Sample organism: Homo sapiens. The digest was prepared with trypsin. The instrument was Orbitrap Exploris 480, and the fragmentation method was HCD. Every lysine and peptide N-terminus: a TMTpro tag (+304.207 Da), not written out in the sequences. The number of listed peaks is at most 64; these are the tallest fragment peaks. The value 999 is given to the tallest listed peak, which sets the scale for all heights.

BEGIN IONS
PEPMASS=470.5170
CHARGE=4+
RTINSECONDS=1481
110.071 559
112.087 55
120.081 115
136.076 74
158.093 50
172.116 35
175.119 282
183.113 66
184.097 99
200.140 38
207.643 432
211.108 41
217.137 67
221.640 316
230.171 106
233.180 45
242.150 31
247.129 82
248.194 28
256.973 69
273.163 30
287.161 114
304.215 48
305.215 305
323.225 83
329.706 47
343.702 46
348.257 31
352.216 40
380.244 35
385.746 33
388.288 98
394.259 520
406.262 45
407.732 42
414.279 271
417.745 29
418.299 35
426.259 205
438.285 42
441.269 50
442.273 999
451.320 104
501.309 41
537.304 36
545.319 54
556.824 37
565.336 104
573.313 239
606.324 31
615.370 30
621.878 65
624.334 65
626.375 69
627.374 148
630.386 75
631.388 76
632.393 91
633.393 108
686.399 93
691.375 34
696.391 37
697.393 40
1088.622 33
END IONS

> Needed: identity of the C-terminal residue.
It is arginine (R).

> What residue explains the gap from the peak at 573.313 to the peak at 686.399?
The spacing comes out at 113.086. That corresponds to leucine or isoleucine (L/I), residue mass 113.084.

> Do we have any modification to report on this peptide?
Yes, record oxidation on M8.

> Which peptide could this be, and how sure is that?
HMLQVDPM[Oxidation]KR (prob. 99%)

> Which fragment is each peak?
immonium H 110.07, immonium R-17 112.09, y1-17 158.09, y1 175.12, b1^2 221.64, int LQ 242.15, b2^2 287.16, y2^2 304.22, intact tag 305.22, b3^2 343.70, y4-64^2 394.26, b4^2 407.73, a1 414.28, y4-17^2 417.75, y4^2 426.26, b1 442.27, a2 545.32, b2 573.31, b3 686.40

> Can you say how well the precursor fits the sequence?
The error is -4.0 ppm, given a calculated m/z of 470.5189.